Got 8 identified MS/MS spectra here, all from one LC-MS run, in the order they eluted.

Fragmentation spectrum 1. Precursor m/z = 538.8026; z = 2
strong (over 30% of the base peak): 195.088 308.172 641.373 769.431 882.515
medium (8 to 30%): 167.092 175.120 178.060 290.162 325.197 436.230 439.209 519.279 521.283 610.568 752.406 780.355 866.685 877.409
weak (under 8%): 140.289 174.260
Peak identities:
mz,ion
175.120,y1
641.373,y6
769.431,y7
882.515,y8
195.088,b2
308.172,b3
436.230,b4
752.406,y7-NH3
290.162,b3-H2O
167.092,a2
Rank 1: GHLQPLAGQR - 90%
Formula: C46H77N17O13 | Precursor error: +1.8 ppm | Intensity explained: 76% | Protein match: A disintegrin and metalloproteinase with thrombospondin motifs 5 (Adamts5, Q9R001) | Measured neutral mass: 1075.591 Da | Stretches of unproven order: G1-H2, P5-Q9

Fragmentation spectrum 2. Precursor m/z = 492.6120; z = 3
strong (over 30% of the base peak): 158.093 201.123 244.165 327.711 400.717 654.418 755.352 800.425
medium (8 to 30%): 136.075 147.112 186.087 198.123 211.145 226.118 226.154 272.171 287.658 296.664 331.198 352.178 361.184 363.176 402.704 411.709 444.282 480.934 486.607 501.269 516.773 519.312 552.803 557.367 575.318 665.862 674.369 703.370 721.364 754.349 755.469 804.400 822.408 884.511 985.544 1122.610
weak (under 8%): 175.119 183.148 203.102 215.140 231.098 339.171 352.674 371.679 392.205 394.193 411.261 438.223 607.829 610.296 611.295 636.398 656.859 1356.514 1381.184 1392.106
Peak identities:
mz,ion
147.112,y1
244.165,y2
331.198,y3
444.282,y4
557.367,y5
654.418,y6
327.711,y6^2
755.469,y7
884.511,y8
985.544,y9
1122.610,y10
674.369,y12^2
226.154,b2
296.664,b5^2
721.364,b6
361.184,b6^2
822.408,b7
411.709,b7^2
516.773,b9^2
636.398,y6-H2O
552.803,y10-H2O^2
665.862,y12-NH3^2
287.658,b5-H2O^2
352.178,b6-H2O^2
352.674,b6-NH3^2
804.400,b7-H2O
402.704,b7-H2O^2
607.829,b11-H2O^2
656.859,b12-NH3^2
486.607,parent-H2O^3
183.148,int PL-CO
198.123,int PQ-CO
201.123,int LS
203.102,int TE-CO
211.145,int PL
226.118,int PQ
231.098,int TE
363.176,int PQH
411.261,int PLLS
Rank 1: KPQHTETPLLSPK - 99%
Formula: C66H110N18O20 | Precursor error: -0.1 ppm | Intensity explained: 56% | Protein match: Immunoglobulin superfamily member 10 (Igsf10, Q3V1M1) | Measured neutral mass: 1474.814 Da | Stretches of unproven order: none

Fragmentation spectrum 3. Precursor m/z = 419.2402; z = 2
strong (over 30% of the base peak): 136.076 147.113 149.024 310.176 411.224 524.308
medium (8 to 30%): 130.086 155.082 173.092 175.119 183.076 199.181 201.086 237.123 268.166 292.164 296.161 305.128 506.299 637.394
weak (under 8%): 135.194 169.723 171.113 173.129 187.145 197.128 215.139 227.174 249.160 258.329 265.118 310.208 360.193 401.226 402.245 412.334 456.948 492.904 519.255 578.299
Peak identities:
mz,ion
147.113,y1
310.176,y2
411.224,y3
524.308,y4
637.394,y5
201.086,b2
130.086,y1-NH3
292.164,y2-H2O
506.299,y4-H2O
183.076,b2-H2O
296.161,b3-H2O
173.092,a2
187.145,int LT-CO
197.128,int LT-H2O
199.181,int IL-CO
215.139,int LT
227.174,int IL
237.123,int TY-CO
265.118,int TY
136.076,imm Y
Rank 1: EAILTYK - 99%
Formula: C39H64N8O12 | Precursor error: +1.8 ppm | Intensity explained: 69% | Protein match: Carboxypeptidase A6 (Cpa6, Q5U901) | Measured neutral mass: 836.466 Da | Stretches of unproven order: E1-A2

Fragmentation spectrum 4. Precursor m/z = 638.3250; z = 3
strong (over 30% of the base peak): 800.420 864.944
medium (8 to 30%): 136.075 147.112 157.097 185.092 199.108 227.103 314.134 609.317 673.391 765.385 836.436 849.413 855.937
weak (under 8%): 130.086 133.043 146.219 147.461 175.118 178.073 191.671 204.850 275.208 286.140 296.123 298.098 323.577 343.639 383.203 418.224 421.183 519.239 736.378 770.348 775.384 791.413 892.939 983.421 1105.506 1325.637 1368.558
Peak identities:
mz,ion
147.112,y1
275.208,y2
765.385,y7
383.203,y7^2
836.436,y8
800.420,y14^2
864.944,y15^2
609.317,y16^3
185.092,b2
314.134,b3
770.348,b14^2
130.086,y1-NH3
791.413,y14-H2O^2
855.937,y15-H2O^2
296.123,b3-H2O
157.097,a2
286.140,a3
199.108,int PE-CO
227.103,int PE
133.043,imm C(cam)
136.075,imm Y
Rank 1: SPEPVRFTYAGC(+57.02)SSVKK - 90%
Formula: C84H133N23O26S | Precursor error: +1.0 ppm | Intensity explained: 77% | Protein match: CCN family member 1 (Ccn1, P18406) | Measured neutral mass: 1911.953 Da | Stretches of unproven order: P4-Y9, G11-S14

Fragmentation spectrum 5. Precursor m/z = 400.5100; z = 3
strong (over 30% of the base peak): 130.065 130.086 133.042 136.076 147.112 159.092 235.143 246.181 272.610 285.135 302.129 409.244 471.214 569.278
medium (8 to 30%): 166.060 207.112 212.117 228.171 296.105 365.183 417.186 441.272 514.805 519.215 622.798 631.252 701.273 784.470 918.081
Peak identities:
mz,ion
147.112,y1
246.181,y2
409.244,y3
569.278,y4
285.135,b2
471.214,b3
631.252,b4
130.086,y1-NH3
228.171,y2-H2O
133.042,imm C(cam)
136.076,imm Y
159.092,imm W
Rank 1: FHWC(+57.02)C(+57.02)YVK - 99%
Formula: C56H74N14O12S2 | Precursor error: +2.5 ppm | Intensity explained: 60% | Measured neutral mass: 1198.508 Da | Stretches of unproven order: F1-H2

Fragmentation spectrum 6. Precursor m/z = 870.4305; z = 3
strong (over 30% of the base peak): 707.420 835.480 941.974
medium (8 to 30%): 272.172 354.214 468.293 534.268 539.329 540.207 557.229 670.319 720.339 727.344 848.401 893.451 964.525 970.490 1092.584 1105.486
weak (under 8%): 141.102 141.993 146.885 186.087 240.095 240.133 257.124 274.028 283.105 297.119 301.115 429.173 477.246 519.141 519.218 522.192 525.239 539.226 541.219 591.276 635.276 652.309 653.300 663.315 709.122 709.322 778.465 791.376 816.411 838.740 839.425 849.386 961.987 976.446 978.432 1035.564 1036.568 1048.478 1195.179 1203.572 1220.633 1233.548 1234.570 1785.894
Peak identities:
mz,ion
272.172,y2
468.293,y4
539.329,y5
707.420,y7
354.214,y7^2
778.465,y8
835.480,y9
964.525,y10
1035.564,y11
1092.584,y12
1220.633,y13
816.411,y17^2
1785.894,y19
893.451,y19^2
941.974,y20^2
970.490,y21^2
301.115,b3
429.173,b4
557.229,b6
670.319,b7
727.344,b8
1203.572,b13
961.987,y21-NH3^2
283.105,b3-H2O
539.226,b6-H2O
540.207,b6-NH3
652.309,b7-H2O
653.300,b7-NH3
709.322,b8-H2O
186.087,int GQ
240.133,int APA
257.124,int QQ
477.246,int PPGPQ
534.268,int PPGPQG
1036.568,y11 isotope
Rank 1: DGQQGAIGPPGPQGEQGAEGAPAAPVPR - 99%
Formula: C110H173N35O39 | Precursor error: +2.6 ppm | Intensity explained: 77% | Protein match: EMILIN-1 (Emilin1, Q99K41) | Measured neutral mass: 2608.270 Da | Stretches of unproven order: D1-Q3, G5-A6, P10-G11, P12-Q13, G14-E15, P22-A23, P25-V26, P27-R28

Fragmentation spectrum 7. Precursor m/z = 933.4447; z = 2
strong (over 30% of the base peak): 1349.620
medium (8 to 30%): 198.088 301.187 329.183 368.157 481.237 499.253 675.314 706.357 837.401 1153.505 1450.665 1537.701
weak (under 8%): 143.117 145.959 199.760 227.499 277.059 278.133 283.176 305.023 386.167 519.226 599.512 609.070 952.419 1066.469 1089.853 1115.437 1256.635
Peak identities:
mz,ion
706.357,y6
837.401,y7
952.419,y8
1066.469,y9
1153.505,y10
1349.620,y12
675.314,y12^2
1450.665,y13
1537.701,y14
329.183,b4
198.088,b3-H2O
499.253,b6-H2O
301.187,a4
Rank 1: ASGISTPVSNDMC(+57.02)SQLAK - 90%
Formula: C75H128N22O29S2 | Precursor error: +4.8 ppm | Intensity explained: 71% | Protein match: ADAMTS-like protein 1 (Adamtsl1, Q8BLI0) | Measured neutral mass: 1864.875 Da | Stretches of unproven order: A1-I4, P7-V8, C13-K18

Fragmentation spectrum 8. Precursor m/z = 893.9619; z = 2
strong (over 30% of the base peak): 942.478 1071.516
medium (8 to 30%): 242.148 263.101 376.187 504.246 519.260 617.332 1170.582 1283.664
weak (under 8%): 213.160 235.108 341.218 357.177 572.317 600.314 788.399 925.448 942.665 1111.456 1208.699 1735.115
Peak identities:
mz,ion
788.399,y9
1071.516,y12
1283.664,y14
263.101,b2
376.187,b3
504.246,b4
617.332,b5
942.478,b8
1170.582,b12
925.448,y11-NH3
600.314,b5-NH3
235.108,a2
213.160,int LV
242.148,int LQ
341.218,int QLV
Rank 1: DFLQLVEPGGGGGANSLR - 90%
Formula: C77H123N23O26 | Precursor error: +4.6 ppm | Intensity explained: 87% | Protein match: Semaphorin-3B (Sema3b, Q62177) | Measured neutral mass: 1785.909 Da | Stretches of unproven order: D1-F2, E7-P8, G13-R18

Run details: Material from Mus musculus was analysed. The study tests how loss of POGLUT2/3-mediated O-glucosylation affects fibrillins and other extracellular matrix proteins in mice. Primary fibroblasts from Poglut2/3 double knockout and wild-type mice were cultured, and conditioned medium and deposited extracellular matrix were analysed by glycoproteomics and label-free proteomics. Digestion enzyme: trypsin. MS/MS on Q Exactive, fragmentation by HCD.